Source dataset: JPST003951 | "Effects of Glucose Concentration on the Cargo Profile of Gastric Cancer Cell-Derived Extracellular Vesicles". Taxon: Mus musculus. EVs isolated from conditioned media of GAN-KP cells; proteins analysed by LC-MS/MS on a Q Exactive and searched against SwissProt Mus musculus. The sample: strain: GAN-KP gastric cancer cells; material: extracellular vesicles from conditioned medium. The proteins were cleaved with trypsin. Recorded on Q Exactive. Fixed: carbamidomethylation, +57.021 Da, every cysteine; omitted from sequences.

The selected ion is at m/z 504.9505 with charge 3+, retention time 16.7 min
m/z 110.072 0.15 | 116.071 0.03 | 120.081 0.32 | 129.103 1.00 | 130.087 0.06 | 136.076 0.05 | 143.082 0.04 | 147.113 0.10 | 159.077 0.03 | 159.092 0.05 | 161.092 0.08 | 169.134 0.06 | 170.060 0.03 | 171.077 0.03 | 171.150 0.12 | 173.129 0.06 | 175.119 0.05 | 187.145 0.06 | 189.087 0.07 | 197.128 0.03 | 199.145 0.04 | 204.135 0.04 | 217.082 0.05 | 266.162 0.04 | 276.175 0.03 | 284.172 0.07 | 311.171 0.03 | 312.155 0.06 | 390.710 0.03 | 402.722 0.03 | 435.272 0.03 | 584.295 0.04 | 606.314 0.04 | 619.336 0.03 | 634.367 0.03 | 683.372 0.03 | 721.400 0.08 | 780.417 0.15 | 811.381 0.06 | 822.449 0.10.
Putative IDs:
  FKDTIKPVNWHK, 99%
Modified residues: none
Molecular formula: C72H109N19O17
Theoretical neutral mass: 1511.8249 Da
Bond coverage: 6 of 11
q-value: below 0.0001
Source protein: Cell cycle control protein 50A (Tmem30a, Q8VEK0)
Organism: Mus musculus
Precursor neutral mass: 1511.830 Da
Stretches of unproven order: F1-K2, D3-K6, N9-W10
Fragment matches: y_1 147.113 | y_2 284.172 | y_4 584.295 | y_5 683.372 | y_6 780.417 | y_6^2 390.710 | y_10^2 619.336 | b_2 276.175 | y_1-H2O 129.103 | y_1-NH3 130.087 | y_2-H2O 266.162 | int PVN 311.171 | imm H 110.072 | imm F 120.081 | imm W 159.092